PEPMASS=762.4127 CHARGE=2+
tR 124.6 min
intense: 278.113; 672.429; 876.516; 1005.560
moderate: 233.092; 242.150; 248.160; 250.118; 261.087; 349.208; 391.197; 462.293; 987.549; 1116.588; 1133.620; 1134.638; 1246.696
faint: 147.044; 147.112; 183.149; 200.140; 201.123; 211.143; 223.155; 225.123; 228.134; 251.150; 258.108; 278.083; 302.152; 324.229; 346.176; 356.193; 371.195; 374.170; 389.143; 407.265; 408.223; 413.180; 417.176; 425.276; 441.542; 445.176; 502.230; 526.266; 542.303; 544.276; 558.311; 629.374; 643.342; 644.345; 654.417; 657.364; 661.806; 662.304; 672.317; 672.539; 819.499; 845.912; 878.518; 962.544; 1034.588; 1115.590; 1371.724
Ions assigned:
* 147.11 = y1 +K
* 248.16 = y2 +T
* 349.21 = y3 +T
* 462.29 = y4 +L
* 672.43 = y6 +PL
* 819.50 = y7 +F
* 876.52 = y8 +G
* 1005.56 = y9 +E
* 1133.62 = y10 +Q
* 1246.70 = y11 +L
* 278.11 = b2 +YN
* 391.20 = b3 +L
* 654.42 = y6-H2O
* 987.55 = y9-H2O
* 1116.59 = y10-NH3
* 558.31 = y10-H2O++
* 261.09 = b2-NH3
* 374.17 = b3-NH3
* 502.23 = b4-NH3
* 250.12 = a2
* 183.15 = internal-PL-CO
* 200.14 = internal-NL-CO
* 211.14 = internal-PL
* 228.13 = internal-NL
* 242.15 = internal-LQ
* 258.11 = internal-QE
* 302.15 = internal-GFP
* 324.23 = internal-PLL
* 356.19 = internal-NLQ
* 371.20 = internal-LQE
* 425.28 = internal-PLLT
Rank 1: YNLQEGFPLLTTK
How sure: 99%
Modified residues: none
Elemental formula: C71H110N16O21
Calculated mass: 1522.8031 Da
Error: +5.1 ppm
Bonds covered: 10 of 12
From protein: Thymidylate synthase (thyA, Q6MID2)
Residues: 36-48
Protein's organism: Bdellovibrio bacteriovorus
Measured neutral mass: 1522.811 Da
Order not shown by the fragments: Y1-N2, P8-L9

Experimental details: Conditions of this sample: organism: Bdellovibrio bacteriovorus; material: cells; extract: whole cell extract; method: Q Exactive, HCD, 120 min gradient. Digestion enzyme: trypsin. Ions fragmented via HCD.